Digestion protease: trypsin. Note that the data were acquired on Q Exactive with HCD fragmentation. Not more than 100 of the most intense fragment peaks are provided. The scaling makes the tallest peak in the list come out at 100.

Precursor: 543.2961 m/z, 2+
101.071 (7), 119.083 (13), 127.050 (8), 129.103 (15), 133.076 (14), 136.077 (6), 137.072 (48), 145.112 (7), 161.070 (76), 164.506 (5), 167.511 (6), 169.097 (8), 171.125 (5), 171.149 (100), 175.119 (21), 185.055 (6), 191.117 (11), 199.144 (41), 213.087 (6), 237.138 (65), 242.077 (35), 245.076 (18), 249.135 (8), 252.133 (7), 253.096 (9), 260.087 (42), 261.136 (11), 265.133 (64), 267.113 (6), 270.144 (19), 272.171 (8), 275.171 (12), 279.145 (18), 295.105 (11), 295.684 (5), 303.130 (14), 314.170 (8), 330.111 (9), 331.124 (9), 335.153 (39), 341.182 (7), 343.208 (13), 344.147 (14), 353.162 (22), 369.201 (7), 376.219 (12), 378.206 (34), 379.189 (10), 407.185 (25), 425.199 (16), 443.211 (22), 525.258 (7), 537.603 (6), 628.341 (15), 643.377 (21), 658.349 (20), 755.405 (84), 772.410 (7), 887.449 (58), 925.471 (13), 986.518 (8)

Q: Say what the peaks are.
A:
129.10 y1-H2O
171.15 a2
199.14 b2
252.13 internal PAT-H2O
270.14 internal PAT
275.17 y3
314.17 b3
341.18 internal PATA
344.15 internal VDE
376.22 y4
425.20 b4-H2O
443.21 b4
643.38 y7
887.45 y9
986.52 y10

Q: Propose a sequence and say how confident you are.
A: VVDEVPATAGK
How sure: confident, 99%
Not ruled out: none

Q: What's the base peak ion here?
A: Peak at m/z 171.149, assigned a2: the first 2 residues (VV), charge 1+, minus CO.

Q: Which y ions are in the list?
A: y3, y4, y7, y9 and y10.